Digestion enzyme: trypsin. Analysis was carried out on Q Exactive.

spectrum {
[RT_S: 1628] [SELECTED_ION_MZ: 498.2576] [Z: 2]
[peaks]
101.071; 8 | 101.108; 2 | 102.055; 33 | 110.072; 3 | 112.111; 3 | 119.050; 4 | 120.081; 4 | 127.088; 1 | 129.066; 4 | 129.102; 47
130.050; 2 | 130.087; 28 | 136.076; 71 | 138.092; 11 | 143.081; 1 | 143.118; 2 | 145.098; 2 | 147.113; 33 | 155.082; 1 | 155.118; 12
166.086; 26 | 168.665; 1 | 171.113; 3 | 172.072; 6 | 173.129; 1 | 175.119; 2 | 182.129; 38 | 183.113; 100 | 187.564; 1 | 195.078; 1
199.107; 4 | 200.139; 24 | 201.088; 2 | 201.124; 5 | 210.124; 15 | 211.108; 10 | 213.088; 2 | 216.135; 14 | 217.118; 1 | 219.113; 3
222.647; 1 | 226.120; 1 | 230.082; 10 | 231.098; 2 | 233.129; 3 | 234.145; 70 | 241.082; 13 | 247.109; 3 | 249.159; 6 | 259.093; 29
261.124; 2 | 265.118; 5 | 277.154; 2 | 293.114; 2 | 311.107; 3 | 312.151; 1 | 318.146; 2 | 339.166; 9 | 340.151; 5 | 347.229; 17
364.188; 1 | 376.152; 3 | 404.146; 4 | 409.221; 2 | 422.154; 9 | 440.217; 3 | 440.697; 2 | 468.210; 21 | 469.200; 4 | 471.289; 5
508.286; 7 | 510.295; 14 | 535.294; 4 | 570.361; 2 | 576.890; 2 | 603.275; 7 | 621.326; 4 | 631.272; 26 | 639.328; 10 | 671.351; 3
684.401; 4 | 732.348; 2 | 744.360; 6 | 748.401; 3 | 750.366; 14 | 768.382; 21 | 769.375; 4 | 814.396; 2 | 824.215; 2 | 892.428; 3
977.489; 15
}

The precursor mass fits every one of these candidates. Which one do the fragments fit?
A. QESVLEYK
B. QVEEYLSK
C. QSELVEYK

B, which is QVEEYLSK.

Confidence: confident
Matched peaks: 101.071 a1; 101.108 immonium K; 102.055 immonium E; 129.102 y1-18; 130.087 y1-17; 136.076 immonium Y; 147.113 y1; 173.129 internal LS-28; 183.113 internal LS-18; 200.139 a2; 201.124 internal LS; 210.124 b2-18; 211.108 b2-17; 216.135 y2-18; 217.118 y2-17; 231.098 internal EE-28; 234.145 y2; 241.082 internal EE-18; 249.159 internal YL-28; 259.093 internal EE; 265.118 internal EY-28; 277.154 internal YL; 293.114 internal EY; 339.166 b3-18; 340.151 b3-17; 347.229 y3; 364.188 internal YLS; 404.146 internal EEY-18; 422.154 internal EEY; 468.210 b4-18; 469.200 b4-17; 510.295 y4; 621.326 y5-18; 631.272 b5-18; 639.328 y5; 744.360 b6-18; 750.366 y6-18; 768.382 y6